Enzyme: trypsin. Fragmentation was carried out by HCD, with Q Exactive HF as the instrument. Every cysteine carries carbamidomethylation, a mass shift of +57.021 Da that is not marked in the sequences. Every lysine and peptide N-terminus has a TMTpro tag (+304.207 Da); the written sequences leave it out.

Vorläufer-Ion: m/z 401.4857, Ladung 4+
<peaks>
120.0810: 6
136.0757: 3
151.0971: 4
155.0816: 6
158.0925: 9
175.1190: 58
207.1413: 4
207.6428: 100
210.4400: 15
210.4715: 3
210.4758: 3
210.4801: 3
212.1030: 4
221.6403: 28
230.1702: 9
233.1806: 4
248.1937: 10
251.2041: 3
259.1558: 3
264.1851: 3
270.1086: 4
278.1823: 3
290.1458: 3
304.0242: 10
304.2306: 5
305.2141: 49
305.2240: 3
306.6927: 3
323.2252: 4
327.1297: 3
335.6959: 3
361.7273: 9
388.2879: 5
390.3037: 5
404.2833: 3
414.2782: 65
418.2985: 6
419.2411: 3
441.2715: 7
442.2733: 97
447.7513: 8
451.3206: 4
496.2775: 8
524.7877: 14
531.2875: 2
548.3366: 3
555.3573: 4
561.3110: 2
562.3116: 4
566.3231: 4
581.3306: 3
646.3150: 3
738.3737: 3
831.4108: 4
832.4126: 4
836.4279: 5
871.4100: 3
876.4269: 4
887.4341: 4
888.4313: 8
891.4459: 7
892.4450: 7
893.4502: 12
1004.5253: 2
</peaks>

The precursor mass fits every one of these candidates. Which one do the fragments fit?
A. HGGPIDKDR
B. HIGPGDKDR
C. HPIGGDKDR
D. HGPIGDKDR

B
Per candidate, the matched b and y ions number 7 for A, 13 for B, 8 for C and 8 for D.

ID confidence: near certain, 99%
Annotated peaks:
175.1190 y1
290.1458 y2
361.7273 y3²⁺
419.2411 y4²⁺
447.7513 y5²⁺
496.2775 y6²⁺
524.7877 y7²⁺
581.3306 y8²⁺
442.2733 b1
221.6403 b1²⁺
555.3573 b2
278.1823 b2²⁺
306.6927 b3²⁺
158.0925 y1-NH3
414.2782 a1
155.0816 internal-GP
212.1030 internal-GPG
270.1086 internal-PGD
327.1297 internal-GPGD
548.3366 internal-DK
305.2141 intact tag